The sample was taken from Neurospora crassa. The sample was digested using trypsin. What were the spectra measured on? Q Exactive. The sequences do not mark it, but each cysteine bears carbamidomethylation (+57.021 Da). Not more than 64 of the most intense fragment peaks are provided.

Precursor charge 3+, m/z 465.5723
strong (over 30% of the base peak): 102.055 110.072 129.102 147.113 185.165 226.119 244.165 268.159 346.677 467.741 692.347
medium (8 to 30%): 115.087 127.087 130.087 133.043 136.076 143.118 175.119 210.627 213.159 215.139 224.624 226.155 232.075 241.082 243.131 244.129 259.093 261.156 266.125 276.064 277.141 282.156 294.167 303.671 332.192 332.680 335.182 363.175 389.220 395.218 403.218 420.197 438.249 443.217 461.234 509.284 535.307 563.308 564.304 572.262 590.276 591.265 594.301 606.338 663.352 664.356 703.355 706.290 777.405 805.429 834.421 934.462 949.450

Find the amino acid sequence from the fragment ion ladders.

Precursor (3+) at m/z 465.5723: neutral mass 1393.695 Da.

y series (read from the C-terminus; start 19.018, water plus a proton):
y1 147.113: +128.095 = K
y2 261.156: +114.043 = N
y3 332.192: +71.036 = A
y4 461.234: +129.042 = E
y5 590.276: +129.042 = E
y6 703.355: +113.079 = L/I
Remaining mass between the last y ion and MH+: 691.35 = a gap, left open

b ladder, starting at 1.007 for a proton, read from the N-terminus:
b2 294.167: +293.160 = tentatively H + R, order unknown
b3 395.218: +101.051 = T
b5 563.308: +168.090 = tentatively A + P, order unknown
b6 692.347: +129.039 = E
b7 805.429: +113.082 = L/I
b8 934.462: +129.033 = E

Reading, N- to C-terminus: [293.160 Da]T[168.090 Da]ELEEANK (unresolved stretches are given as masses). Read L as L or I.

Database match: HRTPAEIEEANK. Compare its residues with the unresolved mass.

Gap 293.160 -> HR (293.160)
Gap 168.090 -> PA (168.090)
The whole peptide comes to 1393.695 Da, against 1393.695 measured.

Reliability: 99%
Peak assignments: 147.113 [y1], 261.156 [y2], 332.192 [y3], 461.234 [y4], 590.276 [y5], 703.355 [y6], 294.167 [b2], 395.218 [b3], 563.308 [b5], 282.156 [b5(2+)], 692.347 [b6], 346.677 [b6(2+)], 805.429 [b7], 403.218 [b7(2+)], 934.462 [b8], 467.741 [b8(2+)], 129.102 [y1-H2O], 130.087 [y1-NH3], 244.129 [y2-NH3], 572.262 [y5-H2O], 277.141 [b2-NH3], 535.307 [a5], 664.356 [a6], 102.055 [imm E], 110.072 [imm H]